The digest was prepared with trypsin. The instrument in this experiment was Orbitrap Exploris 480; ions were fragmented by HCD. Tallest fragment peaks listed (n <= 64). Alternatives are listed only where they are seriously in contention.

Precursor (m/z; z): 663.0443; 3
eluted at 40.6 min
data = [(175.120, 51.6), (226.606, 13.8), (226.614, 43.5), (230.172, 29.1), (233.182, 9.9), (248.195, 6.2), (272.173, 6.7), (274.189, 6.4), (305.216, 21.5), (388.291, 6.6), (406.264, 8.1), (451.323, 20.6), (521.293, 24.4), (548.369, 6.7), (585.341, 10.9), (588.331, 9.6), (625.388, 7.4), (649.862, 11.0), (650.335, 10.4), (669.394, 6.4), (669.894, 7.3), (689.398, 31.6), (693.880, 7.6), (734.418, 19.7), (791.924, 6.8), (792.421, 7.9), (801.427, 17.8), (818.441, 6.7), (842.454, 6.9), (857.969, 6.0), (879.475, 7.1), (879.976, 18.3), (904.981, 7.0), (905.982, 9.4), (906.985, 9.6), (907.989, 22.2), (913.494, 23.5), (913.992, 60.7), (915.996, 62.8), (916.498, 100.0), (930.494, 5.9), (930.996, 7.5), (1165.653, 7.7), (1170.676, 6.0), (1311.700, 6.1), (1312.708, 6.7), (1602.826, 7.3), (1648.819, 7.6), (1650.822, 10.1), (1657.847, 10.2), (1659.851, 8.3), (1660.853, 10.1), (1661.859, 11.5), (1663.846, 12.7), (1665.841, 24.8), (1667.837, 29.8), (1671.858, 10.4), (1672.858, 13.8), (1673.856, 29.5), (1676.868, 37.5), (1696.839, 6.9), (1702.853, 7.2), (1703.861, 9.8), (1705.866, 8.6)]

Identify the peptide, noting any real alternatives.
- [TMTpro]-TDESK[TMTpro]ESQSLVR [0.99]

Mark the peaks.
175.120 = y1 +R, 274.189 = y2 +V, 689.398 = y6, 818.441 = y7 +E, 669.394 = y9^2+ +SK[TMTpro], 406.264 = b1 +[TMTpro]-T, 521.293 = b2 +D, 650.335 = b3 +E, 585.341 = b5^2+ +SK[TMTpro], 649.862 = b6^2+ +E, 791.924 = b9-H2O^2+, 305.216 = cleaved tag, 669.894 = y9^2+ isotope, 792.421 = b9-H2O^2+ isotope